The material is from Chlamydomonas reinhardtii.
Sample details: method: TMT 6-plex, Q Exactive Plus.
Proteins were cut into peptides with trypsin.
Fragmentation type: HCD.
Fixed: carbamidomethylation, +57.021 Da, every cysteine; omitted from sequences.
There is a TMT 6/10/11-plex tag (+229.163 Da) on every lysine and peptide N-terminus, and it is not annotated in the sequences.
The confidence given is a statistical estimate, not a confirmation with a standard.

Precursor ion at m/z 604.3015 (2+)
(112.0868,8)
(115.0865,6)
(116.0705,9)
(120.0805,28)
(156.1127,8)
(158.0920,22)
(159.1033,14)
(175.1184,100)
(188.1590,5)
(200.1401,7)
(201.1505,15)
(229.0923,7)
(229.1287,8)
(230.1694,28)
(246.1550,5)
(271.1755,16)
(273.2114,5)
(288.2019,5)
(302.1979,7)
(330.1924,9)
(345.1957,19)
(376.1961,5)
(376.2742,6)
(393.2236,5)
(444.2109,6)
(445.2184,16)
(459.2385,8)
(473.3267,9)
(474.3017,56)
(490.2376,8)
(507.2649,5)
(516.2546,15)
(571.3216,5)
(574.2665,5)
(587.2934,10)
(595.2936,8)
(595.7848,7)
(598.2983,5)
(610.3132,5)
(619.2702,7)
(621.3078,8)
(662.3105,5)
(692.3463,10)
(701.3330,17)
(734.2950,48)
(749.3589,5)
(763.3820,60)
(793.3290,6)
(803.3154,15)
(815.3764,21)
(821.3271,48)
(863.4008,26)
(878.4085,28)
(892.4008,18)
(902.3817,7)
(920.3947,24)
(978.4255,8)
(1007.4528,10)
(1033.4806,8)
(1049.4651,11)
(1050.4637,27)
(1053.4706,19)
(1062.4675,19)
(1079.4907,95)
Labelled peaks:
  175.1184 y1
  288.2019 y2
  474.3017 y4
  749.3589 y6
  863.4008 y7
  345.1957 b1
  459.2385 b2
  619.2702 b3
  734.2950 b4
  821.3271 b5
  920.3947 b6
  1033.4806 b7
  158.0920 y1-NH3
  271.1755 y2-NH3
  571.3216 y5-H2O
  803.3154 b5-H2O
  902.3817 b6-H2O
  793.3290 a5
  892.4008 a6
  595.2936 p-H2O++
  595.7848 p-NH3++
  112.0868 immonium R-NH3
  230.1694 whole tag
Candidate: DNCDSVIR
Match confidence: near certain
Formula: C45[13C]4H83N14[15N]O18S
Intensity explained: 46%
Precursor neutral mass: 1206.588 Da
Order not fixed by the main ion series: none